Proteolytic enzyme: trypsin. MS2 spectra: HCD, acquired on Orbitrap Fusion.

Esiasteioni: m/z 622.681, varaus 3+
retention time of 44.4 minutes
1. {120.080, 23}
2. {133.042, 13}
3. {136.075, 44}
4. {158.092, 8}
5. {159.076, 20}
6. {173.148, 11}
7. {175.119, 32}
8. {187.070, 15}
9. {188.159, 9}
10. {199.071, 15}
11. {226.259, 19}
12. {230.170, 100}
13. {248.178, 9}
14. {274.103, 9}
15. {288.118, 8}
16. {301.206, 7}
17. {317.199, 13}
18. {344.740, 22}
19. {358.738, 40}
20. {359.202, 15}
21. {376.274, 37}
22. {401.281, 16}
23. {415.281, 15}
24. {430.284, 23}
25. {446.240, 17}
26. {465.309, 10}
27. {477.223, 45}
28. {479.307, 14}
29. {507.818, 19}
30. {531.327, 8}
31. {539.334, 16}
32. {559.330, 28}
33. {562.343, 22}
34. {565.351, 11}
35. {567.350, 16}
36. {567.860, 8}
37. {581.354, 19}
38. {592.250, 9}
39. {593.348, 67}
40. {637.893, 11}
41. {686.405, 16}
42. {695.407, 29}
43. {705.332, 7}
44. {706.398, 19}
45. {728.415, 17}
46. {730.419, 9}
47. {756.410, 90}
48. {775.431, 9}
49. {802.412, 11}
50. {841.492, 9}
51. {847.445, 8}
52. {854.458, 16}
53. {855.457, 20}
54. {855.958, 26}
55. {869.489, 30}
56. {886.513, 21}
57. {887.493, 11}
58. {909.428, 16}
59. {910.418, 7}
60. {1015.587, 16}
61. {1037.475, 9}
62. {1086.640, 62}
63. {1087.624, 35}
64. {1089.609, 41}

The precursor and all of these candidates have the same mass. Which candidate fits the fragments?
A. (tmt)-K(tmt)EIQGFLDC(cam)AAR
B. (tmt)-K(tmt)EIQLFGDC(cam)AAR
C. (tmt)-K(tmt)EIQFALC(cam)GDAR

A, peptide (tmt)-K(tmt)EIQGFLDC(cam)AAR.

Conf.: firm, 99%
Fragment annotation:
230.170 intact tag
477.223 y4+
358.738 b2++
175.119 y1+
695.407 b8++
120.080 immonium F
581.354 b6++
507.818 b5++
446.240 internal-IQGF
909.428 y8+
686.405 b8-H2O++
415.281 b3++
479.307 b4++
317.199 y3+
133.042 immonium C(cam)
637.893 b7++
592.250 y5+
1037.475 y9+
775.431 b9++
158.092 y1-NH3+
288.118 y5-NH3++
705.332 y6+